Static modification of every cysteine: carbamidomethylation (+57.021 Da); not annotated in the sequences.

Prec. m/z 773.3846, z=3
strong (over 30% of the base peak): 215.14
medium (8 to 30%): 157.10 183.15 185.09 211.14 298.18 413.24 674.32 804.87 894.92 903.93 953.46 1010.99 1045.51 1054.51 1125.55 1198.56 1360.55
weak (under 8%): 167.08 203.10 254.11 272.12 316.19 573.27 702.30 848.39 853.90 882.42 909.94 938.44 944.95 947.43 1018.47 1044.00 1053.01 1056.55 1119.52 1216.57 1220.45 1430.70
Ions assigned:
- 215.14: y2
- 316.19: y3
- 413.24: y4
- 1054.51: y11
- 1125.55: y12
- 1430.70: y15
- 1010.99: y21 2+
- 211.14: b2
- 298.18: b3
- 909.94: b19 2+
- 953.46: b20 2+
- 1045.51: y22-H2O 2+
- 183.15: a2
- 157.10: int PS-CO
- 167.08: int PS-H2O
- 185.09: int PS
- 254.11: int SPS-H2O
- 272.12: int SPS
Peptide call: IPSPSSAFTPAHAATSSHASPTPV
Est. probability: 90%
Mods: none | Elemental formula: C102H156N28O34 | Mass error: -0.8 ppm | Share of listed intensity explained: 66% | Bond coverage: 9 of 23 | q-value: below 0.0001 | Protein match: PDZ and LIM domain protein 5 (Pdlim5, Q8CI51) | Taxon: Mus musculus | Precursor neutral mass: 2317.132 Da | Residues the ladder does not order: I1-P2, P4-T9, P10-H12, A14-A19, P23-V24

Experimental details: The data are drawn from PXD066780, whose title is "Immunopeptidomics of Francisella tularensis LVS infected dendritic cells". No enzymatic digestion preceded the measurement of these peptides. Spectra from Q Exactive.